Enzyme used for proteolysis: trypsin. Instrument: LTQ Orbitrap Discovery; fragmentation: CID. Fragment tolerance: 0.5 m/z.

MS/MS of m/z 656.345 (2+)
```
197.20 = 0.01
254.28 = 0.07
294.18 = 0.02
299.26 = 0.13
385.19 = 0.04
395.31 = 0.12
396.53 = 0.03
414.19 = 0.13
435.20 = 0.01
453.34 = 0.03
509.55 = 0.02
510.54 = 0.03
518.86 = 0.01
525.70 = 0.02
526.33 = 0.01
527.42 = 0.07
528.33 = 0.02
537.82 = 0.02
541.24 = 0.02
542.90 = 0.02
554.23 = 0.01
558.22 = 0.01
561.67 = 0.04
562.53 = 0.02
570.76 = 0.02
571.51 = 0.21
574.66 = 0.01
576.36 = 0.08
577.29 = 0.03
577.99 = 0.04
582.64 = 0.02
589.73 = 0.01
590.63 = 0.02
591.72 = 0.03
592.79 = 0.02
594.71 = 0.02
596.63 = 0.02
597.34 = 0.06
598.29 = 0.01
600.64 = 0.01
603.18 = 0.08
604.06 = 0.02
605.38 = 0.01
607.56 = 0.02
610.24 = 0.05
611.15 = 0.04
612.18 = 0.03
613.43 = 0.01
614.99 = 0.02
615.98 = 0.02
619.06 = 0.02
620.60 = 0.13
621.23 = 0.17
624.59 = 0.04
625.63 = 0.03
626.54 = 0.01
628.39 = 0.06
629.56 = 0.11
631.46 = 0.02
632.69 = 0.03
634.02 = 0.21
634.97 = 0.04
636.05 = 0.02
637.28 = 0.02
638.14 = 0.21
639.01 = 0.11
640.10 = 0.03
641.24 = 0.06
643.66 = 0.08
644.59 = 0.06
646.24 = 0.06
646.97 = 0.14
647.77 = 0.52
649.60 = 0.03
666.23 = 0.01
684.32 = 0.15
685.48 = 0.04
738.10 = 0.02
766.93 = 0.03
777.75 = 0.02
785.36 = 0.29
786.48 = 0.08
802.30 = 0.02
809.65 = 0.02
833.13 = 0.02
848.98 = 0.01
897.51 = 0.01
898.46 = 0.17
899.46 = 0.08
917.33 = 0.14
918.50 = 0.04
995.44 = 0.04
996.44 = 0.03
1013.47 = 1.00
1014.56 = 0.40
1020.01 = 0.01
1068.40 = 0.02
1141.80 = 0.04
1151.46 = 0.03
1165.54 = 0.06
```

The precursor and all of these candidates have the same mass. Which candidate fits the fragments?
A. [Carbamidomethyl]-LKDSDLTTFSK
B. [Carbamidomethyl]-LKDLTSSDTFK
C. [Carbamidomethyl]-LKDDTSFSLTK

The answer is B, [Carbamidomethyl]-LKDLTSSDTFK. How many b and y ions match? 8 for A, 18 for B and 7 for C.

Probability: 85%
Fragment annotation:
299.26	b2
395.31	y3
414.19	b3
527.42	b4
528.33	b4+i
571.51	y10^2
597.34	y5
598.29	y5+i
628.39	b5
647.77	precursor-H2O^2
684.32	y6
685.48	y6+i
785.36	y7
786.48	y7+i
898.46	y8
917.33	b8
918.50	b8+i
995.44	y9-H2O
1013.47	y9
1014.56	y9+i
1165.54	b10